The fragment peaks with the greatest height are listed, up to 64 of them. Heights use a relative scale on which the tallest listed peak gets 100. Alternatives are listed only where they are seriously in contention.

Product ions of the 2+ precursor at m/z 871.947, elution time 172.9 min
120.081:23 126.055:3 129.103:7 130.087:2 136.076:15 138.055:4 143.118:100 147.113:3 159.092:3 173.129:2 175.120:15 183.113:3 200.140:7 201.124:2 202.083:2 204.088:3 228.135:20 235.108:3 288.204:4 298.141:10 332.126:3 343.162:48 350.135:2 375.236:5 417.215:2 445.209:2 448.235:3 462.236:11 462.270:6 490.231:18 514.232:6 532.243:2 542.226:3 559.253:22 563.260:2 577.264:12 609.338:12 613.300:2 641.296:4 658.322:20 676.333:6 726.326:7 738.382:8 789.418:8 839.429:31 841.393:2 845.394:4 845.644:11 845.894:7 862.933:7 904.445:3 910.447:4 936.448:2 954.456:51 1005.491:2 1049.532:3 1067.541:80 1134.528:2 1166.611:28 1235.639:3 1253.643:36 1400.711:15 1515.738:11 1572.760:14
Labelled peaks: 143.118 (a1), 1067.541 (y9), 954.456 (y8), 343.162 (b3), 1253.643 (y11), 839.429 (y7), 1166.611 (y10), 120.081 (F immonium), 559.253 (b5-H2O), 228.135 (b2), 658.322 (b6-H2O), 490.231 (b4), 1400.711 (y12), 175.120 (y1), 1572.760 (y14), 609.338 (y5), 577.264 (b5), 1515.738 (y13), 462.236 (a4), 789.418 (b7), 738.382 (y6), 862.933 (precursor-H2O++), 200.140 (a2), 676.333 (b6), 462.270 (y4), 375.236 (y3), 288.204 (y2), 1049.532 (y9-H2O), 904.445 (b8), 235.108 (internal FS), 183.113 (internal SI-H2O), 332.126 (internal DFS-H2O), 1235.639 (y11-H2O), 201.124 (internal SI), 936.448 (y8-H2O), 173.129 (internal SI-CO), 350.135 (internal DFS), 1005.491 (b9), 1134.528 (b10)
Rank 1: (+57.02)-LGDFSVIDTEFSSIR, probability 85%
Modified residues: carbamidomethylation on the N-terminus
Calculated monoisotopic mass: 1741.8523 Da
Matched intensity: 85%
Order not fixed by the main ion series: none

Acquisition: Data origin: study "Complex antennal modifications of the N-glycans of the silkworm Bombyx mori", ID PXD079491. Origin (species): Bombyx mori. Conditions of this sample: extract: HILIC glycopeptide enrichment, trypsin in-solution digest. Proteins were proteolysed with trypsin. Instrument: Q Exactive HF, HCD.